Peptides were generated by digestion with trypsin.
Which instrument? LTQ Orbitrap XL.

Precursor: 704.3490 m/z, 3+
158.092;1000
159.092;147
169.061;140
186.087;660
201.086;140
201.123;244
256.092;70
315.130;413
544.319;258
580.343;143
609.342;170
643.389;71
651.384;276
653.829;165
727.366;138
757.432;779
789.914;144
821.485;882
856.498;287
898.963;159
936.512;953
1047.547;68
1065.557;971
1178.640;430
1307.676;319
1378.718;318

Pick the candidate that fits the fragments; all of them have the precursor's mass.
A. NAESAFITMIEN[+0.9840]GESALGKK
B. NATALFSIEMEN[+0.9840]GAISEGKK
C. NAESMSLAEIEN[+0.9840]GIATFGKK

Selected: C, NAESMSLAEIEN[+0.9840]GIATFGKK. In terms of matched b and y ions, the counts are 3 for A, 1 for B and 12 for C.

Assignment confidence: 99%
Annotation: 158.092 -> a_2; 169.061 -> b_2-17; 186.087 -> b_2; 201.086 -> int AE; 201.123 -> int SL; 315.130 -> b_3; 580.343 -> y_5; 651.384 -> y_6; 789.914 -> y_15^2; 821.485 -> y_8; 898.963 -> y_17^2; 936.512 -> y_9; 1047.547 -> y_10-18; 1065.557 -> y_10; 1178.640 -> y_11; 1307.676 -> y_12; 1378.718 -> y_13